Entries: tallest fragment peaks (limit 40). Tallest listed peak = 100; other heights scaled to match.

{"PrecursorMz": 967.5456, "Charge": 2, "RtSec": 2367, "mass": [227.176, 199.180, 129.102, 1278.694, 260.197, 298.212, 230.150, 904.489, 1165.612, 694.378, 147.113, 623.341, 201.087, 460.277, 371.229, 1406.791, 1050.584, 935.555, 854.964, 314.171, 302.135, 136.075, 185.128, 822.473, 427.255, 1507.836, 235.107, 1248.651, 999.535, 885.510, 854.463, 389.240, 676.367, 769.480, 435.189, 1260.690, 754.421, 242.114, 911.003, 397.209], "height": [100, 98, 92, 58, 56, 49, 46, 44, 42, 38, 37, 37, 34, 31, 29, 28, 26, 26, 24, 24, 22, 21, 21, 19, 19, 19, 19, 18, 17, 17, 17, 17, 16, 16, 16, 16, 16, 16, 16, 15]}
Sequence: ILAETKLDDLKAYAEIK [0.99]
Calculated monoisotopic mass: 1933.0772 Da | Explained intensity: 91% | Bond coverage: 16 of 16 | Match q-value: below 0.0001 | Residues the ladder does not order: none
What each peak is: y1-H2O (129.102) | imm(Y) (136.075) | y1 (147.113) | internal LA (185.128) | a2 (199.180) | internal AE (201.087) | b2 (227.176) | internal TK (230.150) | internal AY (235.107) | y2 (260.197) | b3 (298.212) | internal AET (302.135) | internal LAE (314.171) | y3-H2O (371.229) | y3 (389.240) | b4 (427.255) | internal AYAE (435.189) | y4 (460.277) | y5 (623.341) | y6-H2O (676.367) | y6 (694.378) | y13²⁺ (754.421) | b7 (769.480) | y7 (822.473) | y15²⁺ (854.463) | y15²⁺ 13C (854.964) | y16²⁺ (911.003) | y8 (935.555) | b9 (999.535) | y9 (1050.584) | y10 (1165.612) | y11-H2O (1260.690) | y11 (1278.694) | y12 (1406.791) | y13 (1507.836)

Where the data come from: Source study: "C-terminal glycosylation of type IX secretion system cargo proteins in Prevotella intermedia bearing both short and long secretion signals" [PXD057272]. Source organism: Prevotella intermedia ATCC 25611 = DSM 20706. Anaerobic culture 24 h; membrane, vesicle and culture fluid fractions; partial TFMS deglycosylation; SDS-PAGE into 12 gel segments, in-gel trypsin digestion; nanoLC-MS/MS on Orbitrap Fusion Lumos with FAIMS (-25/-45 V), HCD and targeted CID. The sample: strain: ATCC 25611; medium: brain-heart infusion and tryptic soy broth with hemin, vitamin K and cysteine; time: 24 h growth. Proteins were digested with trypsin. Mass spectrometer: Orbitrap Fusion Lumos.